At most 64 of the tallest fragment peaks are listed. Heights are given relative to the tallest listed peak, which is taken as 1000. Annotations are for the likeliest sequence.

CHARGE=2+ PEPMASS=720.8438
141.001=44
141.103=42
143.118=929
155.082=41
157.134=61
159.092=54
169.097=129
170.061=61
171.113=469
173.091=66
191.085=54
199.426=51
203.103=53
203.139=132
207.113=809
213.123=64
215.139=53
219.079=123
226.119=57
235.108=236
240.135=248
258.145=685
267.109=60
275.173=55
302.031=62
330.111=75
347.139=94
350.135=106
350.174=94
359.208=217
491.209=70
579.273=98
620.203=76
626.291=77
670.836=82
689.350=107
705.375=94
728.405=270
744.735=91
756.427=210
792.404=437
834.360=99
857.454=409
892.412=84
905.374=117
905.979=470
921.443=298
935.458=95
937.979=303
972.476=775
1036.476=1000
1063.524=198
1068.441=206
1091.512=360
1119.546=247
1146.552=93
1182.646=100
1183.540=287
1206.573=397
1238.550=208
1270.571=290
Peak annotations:
- a_2, 143.118
- b_2, 171.113
- internal M(+15.99)A-28, 191.085
- y_2, 203.139
- internal SF-28, 207.113
- internal M(+15.99)A, 219.079
- internal SF, 235.108
- b_3-18, 240.135
- b_3, 258.145
- internal AQM(+15.99), 347.139
- internal SFD, 350.135
- y_3, 350.174
- y_6, 705.375
- y_7-64, 728.405
- y_7, 792.404
- y_8-64, 857.454
- b_8, 892.412
- y_8, 921.443
- y_9-64, 972.476
- y_9, 1036.476
- a_10, 1063.524
- b_10, 1091.512
- y_10-64, 1119.546
- y_10, 1183.540
- y_11-64, 1206.573
- b_11, 1238.550
- y_11, 1270.571
Candidate peptides: {"GLSFDESRAQM(+15.99)AL": "99%"}
Modifications: oxidation on M11
Elemental formula: C60H97N17O22S
Calculated mass: 1439.6715 Da
Explained intensity: 73%
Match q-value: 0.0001
Taxon: Mus musculus
Observed mass: 1439.673 Da
Order not fixed by the main ion series: G1-L2, A9-Q10, A12-L13

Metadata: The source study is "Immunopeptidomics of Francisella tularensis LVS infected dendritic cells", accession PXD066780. Sample preparation did not include digestion with a protease. Mass spectrometer used: Q Exactive.